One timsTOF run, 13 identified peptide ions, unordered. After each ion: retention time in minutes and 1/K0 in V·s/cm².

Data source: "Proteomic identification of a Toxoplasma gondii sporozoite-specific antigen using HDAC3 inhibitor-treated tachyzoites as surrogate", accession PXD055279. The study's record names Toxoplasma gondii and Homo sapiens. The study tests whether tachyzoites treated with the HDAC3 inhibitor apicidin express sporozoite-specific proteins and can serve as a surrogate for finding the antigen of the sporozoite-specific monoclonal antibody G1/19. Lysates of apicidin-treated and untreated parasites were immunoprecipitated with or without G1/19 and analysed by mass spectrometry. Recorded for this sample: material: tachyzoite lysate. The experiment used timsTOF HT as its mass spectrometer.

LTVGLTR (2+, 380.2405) RT 6.3 min; 1/K0 = 0.785
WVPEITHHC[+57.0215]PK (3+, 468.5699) RT 4.8 min; 1/K0 = 0.774
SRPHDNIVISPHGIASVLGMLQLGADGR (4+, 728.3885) RT 17.3 min; 1/K0 = 0.973
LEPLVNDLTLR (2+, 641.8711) RT 13.7 min; 1/K0 = 0.949
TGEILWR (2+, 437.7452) RT 8.7 min; 1/K0 = 0.770
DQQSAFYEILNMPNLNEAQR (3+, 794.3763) RT 18.2 min; 1/K0 = 0.926
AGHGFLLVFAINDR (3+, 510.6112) RT 15.1 min; 1/K0 = 0.810
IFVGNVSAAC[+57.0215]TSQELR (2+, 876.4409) RT 10.0 min; 1/K0 = 1.125
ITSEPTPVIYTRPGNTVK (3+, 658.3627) RT 7.3 min; 1/K0 = 0.948
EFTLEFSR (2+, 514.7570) RT 11.5 min; 1/K0 = 0.886
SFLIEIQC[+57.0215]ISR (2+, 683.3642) RT 14.8 min; 1/K0 = 0.977
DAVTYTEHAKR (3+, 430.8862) RT 2.3 min; 1/K0 = 0.756
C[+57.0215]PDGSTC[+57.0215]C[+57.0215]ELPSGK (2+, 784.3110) RT 4.0 min; 1/K0 = 0.990